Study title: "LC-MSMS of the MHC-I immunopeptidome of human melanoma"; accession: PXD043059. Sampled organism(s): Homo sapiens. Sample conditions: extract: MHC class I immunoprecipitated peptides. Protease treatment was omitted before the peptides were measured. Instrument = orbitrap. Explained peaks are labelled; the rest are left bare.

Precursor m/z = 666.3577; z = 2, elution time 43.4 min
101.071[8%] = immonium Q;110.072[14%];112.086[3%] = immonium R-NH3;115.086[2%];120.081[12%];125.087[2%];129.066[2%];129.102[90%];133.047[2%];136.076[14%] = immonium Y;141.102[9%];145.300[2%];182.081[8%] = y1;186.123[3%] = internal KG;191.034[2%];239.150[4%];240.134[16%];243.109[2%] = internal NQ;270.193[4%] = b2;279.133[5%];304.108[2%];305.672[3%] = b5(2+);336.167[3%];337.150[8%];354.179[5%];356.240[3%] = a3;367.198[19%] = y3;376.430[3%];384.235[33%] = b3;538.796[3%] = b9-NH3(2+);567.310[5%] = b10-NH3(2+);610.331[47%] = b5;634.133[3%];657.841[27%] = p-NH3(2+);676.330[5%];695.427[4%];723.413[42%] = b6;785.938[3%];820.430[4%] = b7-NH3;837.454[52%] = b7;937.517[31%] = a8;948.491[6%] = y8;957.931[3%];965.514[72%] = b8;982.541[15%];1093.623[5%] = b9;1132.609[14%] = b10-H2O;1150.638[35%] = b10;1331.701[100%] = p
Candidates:
* RINPELNQKGY, 99%
Precursor error: +1.1 ppm
Matched intensity: 72%
Bonds covered: 8 of 10
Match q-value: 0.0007
Residues the ladder does not order: R1-I2, P4-E5